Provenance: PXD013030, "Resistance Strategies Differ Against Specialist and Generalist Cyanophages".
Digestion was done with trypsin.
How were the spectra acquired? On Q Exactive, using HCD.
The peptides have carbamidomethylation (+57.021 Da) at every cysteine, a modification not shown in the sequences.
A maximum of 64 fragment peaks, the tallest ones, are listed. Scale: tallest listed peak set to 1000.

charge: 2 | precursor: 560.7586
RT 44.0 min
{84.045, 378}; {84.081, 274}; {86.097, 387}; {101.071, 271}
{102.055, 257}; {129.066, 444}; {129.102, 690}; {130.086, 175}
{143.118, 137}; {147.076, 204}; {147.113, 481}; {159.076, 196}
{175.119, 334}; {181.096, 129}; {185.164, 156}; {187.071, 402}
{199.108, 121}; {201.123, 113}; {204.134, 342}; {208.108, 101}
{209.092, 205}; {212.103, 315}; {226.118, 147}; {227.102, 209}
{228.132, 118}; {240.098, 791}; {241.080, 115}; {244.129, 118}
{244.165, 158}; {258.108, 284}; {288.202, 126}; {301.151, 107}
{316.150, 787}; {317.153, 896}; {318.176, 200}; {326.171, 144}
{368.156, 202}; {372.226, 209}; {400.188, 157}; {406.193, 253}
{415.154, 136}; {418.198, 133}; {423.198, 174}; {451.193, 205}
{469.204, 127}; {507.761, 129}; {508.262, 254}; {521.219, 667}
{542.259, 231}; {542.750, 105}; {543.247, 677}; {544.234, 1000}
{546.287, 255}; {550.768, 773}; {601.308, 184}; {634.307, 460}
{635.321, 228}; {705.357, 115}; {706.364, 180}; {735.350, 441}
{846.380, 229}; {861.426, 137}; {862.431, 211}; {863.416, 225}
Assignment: EQQTIDSDGK
How sure: secure, 99%
Modifications: none; Calculated mass: 1119.5044 Da; Error: -1.6 ppm; Share of listed intensity explained: 44%; Backbone bonds with an ion: 7 of 9; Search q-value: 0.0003; Order not shown by the fragments: E1-Q2, S7-D8
Fragment matches:
{84.045, 378} "Imm-E-H2O"; {84.081, 274} "Imm-K-NH3"; {86.097, 387} "Imm-L/I"; {101.071, 271} "Imm-Q"
{102.055, 257} "a1"; {129.066, 444} "?"; {129.102, 690} "y1-H2O"; {130.086, 175} "y1-NH3"
{143.118, 137} "?"; {147.076, 204} "?"; {147.113, 481} "y1"; {159.076, 196} "?"
{175.119, 334} "?"; {181.096, 129} "?"; {185.164, 156} "?"; {187.071, 402} "?"
{199.108, 121} "?"; {201.123, 113} "?"; {204.134, 342} "y2"; {208.108, 101} "?"
{209.092, 205} "?"; {212.103, 315} "?"; {226.118, 147} "?"; {227.102, 209} "?"
{228.132, 118} "?"; {240.098, 791} "b2-H2O"; {241.080, 115} "b2-NH3"; {244.129, 118} "?"
{244.165, 158} "?"; {258.108, 284} "b2"; {288.202, 126} "?"; {301.151, 107} "y3-H2O"
{316.150, 787} "internal-IDS"; {317.153, 896} "?"; {318.176, 200} "?"; {326.171, 144} "?"
{368.156, 202} "b3-H2O"; {372.226, 209} "?"; {400.188, 157} "?"; {406.193, 253} "y4"
{415.154, 136} "?"; {418.198, 133} "?"; {423.198, 174} "y8-H2O²⁺"; {451.193, 205} "?"
{469.204, 127} "b4-H2O"; {507.761, 129} "?"; {508.262, 254} "?"; {521.219, 667} "y5"
{542.259, 231} "?"; {542.750, 105} "?"; {543.247, 677} "?"; {544.234, 1000} "?"
{546.287, 255} "?"; {550.768, 773} "?"; {601.308, 184} "?"; {634.307, 460} "y6"
{635.321, 228} "?"; {705.357, 115} "?"; {706.364, 180} "?"; {735.350, 441} "y7"
{846.380, 229} "y8-NH3"; {861.426, 137} "?"; {862.431, 211} "?"; {863.416, 225} "y8"